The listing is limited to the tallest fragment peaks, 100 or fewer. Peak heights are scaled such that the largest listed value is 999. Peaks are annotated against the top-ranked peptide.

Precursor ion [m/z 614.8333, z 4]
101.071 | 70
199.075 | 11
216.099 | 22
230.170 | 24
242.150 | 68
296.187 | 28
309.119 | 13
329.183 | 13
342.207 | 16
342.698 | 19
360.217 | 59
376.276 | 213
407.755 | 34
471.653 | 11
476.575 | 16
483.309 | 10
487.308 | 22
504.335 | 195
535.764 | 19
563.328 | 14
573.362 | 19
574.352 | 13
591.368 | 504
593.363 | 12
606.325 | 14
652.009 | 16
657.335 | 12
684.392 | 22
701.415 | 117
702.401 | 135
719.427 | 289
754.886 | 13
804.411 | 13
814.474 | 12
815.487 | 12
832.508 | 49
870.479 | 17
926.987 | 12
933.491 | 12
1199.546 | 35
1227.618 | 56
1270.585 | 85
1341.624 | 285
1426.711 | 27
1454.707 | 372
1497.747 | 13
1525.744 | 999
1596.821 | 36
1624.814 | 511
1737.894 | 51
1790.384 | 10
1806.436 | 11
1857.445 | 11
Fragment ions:
- immonium Q, 101.071
- QS internal, 216.099
- intact tag, 230.170
- IQ internal, 242.150
- y3++, 296.187
- IQS internal, 329.183
- y4++, 360.217
- y1, 376.276
- y5-H2O++, 407.755
- y2-NH3, 487.308
- y2, 504.335
- y3-H2O, 573.362
- y3, 591.368
- y4-H2O, 701.415
- y4-NH3, 702.401
- y4, 719.427
- y5-NH3, 815.487
- y5, 832.508
- b7, 1199.546
- b8, 1270.585
- b9, 1341.624
- a10, 1426.711
- b10, 1454.707
- a11, 1497.747
- b11, 1525.744
- a12, 1596.821
- b12, 1624.814
- b13, 1737.894
Proposed sequence: (+229.16)-QYC(+71.04)HTHEAALAVIQSQK(+229.16)
Probability correct: 0.99
Calculated monoisotopic mass: 2455.3048 Da
Error: -0.3 ppm
Share of listed intensity explained: 92%
Bonds covered: 10 of 16
Observed mass: 2455.304 Da
Residues the ladder does not order: Q1-E7

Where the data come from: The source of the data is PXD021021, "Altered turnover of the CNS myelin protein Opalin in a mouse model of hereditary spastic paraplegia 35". Species: Mus musculus. Sample conditions: material: brain myelin; mixed conditions: wild type and FA2H knockout at 6, 13 and 17 months. The proteins had been digested by trypsin. Source instrument: LTQ Orbitrap Velos. Multiply charged fragments may be listed at their singly charged m/z, since the data were charge-deconvoluted.